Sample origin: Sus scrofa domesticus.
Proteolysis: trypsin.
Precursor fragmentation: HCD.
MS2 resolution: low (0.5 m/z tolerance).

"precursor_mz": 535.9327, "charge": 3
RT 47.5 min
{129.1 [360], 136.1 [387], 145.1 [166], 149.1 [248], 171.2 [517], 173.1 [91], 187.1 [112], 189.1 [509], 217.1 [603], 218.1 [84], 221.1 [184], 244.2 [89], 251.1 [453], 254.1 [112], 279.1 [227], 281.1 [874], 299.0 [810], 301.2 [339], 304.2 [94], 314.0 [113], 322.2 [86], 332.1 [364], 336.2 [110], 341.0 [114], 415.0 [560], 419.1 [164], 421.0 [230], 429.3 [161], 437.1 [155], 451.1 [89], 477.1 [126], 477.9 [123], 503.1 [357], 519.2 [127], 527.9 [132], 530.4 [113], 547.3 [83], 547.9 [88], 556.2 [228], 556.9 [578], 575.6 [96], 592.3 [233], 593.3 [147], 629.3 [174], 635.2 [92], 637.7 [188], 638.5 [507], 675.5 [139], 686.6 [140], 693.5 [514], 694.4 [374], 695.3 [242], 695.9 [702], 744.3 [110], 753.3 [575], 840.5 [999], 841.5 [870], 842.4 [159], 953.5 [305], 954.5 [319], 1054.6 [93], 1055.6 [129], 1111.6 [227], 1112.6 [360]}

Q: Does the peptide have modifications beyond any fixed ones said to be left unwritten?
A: Negative.

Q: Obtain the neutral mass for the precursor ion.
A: First m/z − 1.00728, then × 3: 1604.776 Da.

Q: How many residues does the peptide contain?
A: The peptide has 14 residues.

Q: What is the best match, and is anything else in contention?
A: TDDYGTIFTYKGPK
Match probability: 0.99
Competing matches: none

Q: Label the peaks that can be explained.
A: 129.1 -> y1-H2O; 136.1 -> Imm-Y; 189.1 -> a2; 217.1 -> b2; 244.2 -> y2; 281.1 -> y7 3+; 301.2 -> y3; 304.2 -> a3; 314.0 -> b3-H2O; 332.1 -> b3; 421.0 -> y7 2+; 429.3 -> y4; 477.1 -> b4-H2O or y8 2+; 527.9 -> y9 2+; 547.3 -> y10-H2O 2+; 556.2 -> y10 2+; 592.3 -> y5; 635.2 -> b6-H2O; 637.7 -> y11 2+; 693.5 -> y6; 753.3 -> y13 2+; 840.5 -> y7; 953.5 -> y8; 1054.6 -> y9; 1111.6 -> y10

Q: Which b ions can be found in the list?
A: b2 and b3.

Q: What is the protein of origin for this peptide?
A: Major seminal plasma glycoprotein PSP-I (P35495), residues 35 to 48 (shared; other genes: 5).